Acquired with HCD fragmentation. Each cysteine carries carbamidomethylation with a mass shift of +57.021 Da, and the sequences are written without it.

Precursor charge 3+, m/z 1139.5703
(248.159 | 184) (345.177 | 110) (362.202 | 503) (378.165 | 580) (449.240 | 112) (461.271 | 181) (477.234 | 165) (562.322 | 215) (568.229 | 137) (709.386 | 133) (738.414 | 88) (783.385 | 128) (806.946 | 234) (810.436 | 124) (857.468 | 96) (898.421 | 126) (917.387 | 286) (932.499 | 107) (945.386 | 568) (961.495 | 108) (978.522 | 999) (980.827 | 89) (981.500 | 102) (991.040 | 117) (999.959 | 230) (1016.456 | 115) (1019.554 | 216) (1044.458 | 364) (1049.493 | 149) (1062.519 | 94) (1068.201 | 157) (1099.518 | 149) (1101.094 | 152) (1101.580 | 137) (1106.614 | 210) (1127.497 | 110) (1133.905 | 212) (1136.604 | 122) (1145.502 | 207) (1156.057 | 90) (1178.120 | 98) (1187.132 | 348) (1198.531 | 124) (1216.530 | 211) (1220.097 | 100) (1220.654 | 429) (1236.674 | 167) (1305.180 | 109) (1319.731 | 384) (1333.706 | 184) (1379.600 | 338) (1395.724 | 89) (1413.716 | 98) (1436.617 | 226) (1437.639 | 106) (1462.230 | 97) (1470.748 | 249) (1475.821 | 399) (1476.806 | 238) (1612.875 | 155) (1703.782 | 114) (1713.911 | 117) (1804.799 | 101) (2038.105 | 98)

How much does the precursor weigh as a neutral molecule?
3415.689 Da, the result of (m/z minus 1.00728) times 3.

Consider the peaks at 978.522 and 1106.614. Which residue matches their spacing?
A difference of 128.092 is observed; it matches lysine (K), residue mass 128.095.

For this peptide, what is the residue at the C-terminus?
K = lysine.

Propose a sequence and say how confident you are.
1. VDYVNCGHVTAYGPGLTHGVVNKPATFTVNTK (very strong)

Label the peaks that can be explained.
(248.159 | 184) [y2] (345.177 | 110) [y3-NH3] (362.202 | 503) [y3] (378.165 | 580) [b3] (449.240 | 112) [a4] (461.271 | 181) [y4] (477.234 | 165) [b4] (562.322 | 215) [y5] (568.229 | 137) [unknown] (709.386 | 133) [y6] (738.414 | 88) [y14(2+)] (783.385 | 128) [unknown] (806.946 | 234) [y15(2+)] (810.436 | 124) [y7] (857.468 | 96) [y16(2+)] (898.421 | 126) [unknown] (917.387 | 286) [a8] (932.499 | 107) [unknown] (945.386 | 568) [b8] (961.495 | 108) [y9-NH3] (978.522 | 999) [y9] (980.827 | 89) [unknown] (981.500 | 102) [unknown] (991.040 | 117) [y19(2+)] (999.959 | 230) [b19(2+)] (1016.456 | 115) [a9] (1019.554 | 216) [y20(2+)] (1044.458 | 364) [b9] (1049.493 | 149) [b20(2+)] (1062.519 | 94) [unknown] (1068.201 | 157) [y30(3+)] (1099.518 | 149) [unknown] (1101.094 | 152) [y21(2+)] (1101.580 | 137) [unknown] (1106.614 | 210) [y10] (1127.497 | 110) [b10-H2O] (1133.905 | 212) [prec-NH3(3+)] (1136.604 | 122) [y22(2+)] (1145.502 | 207) [b10] (1156.057 | 90) [b22(2+)] (1178.120 | 98) [y23-H2O(2+)] (1187.132 | 348) [y23(2+)] (1198.531 | 124) [b11-H2O] (1216.530 | 211) [b11] (1220.097 | 100) [b23(2+)] (1220.654 | 429) [y11] (1236.674 | 167) [y24(2+)] (1305.180 | 109) [y25(2+)] (1319.731 | 384) [y12] (1333.706 | 184) [y26(2+)] (1379.600 | 338) [b12] (1395.724 | 89) [unknown] (1413.716 | 98) [y27(2+)] (1436.617 | 226) [b13] (1437.639 | 106) [unknown] (1462.230 | 97) [y28-NH3(2+)] (1470.748 | 249) [y28(2+)] (1475.821 | 399) [y14] (1476.806 | 238) [unknown] (1612.875 | 155) [y15] (1703.782 | 114) [b16] (1713.911 | 117) [y16] (1804.799 | 101) [unknown] (2038.105 | 98) [y20]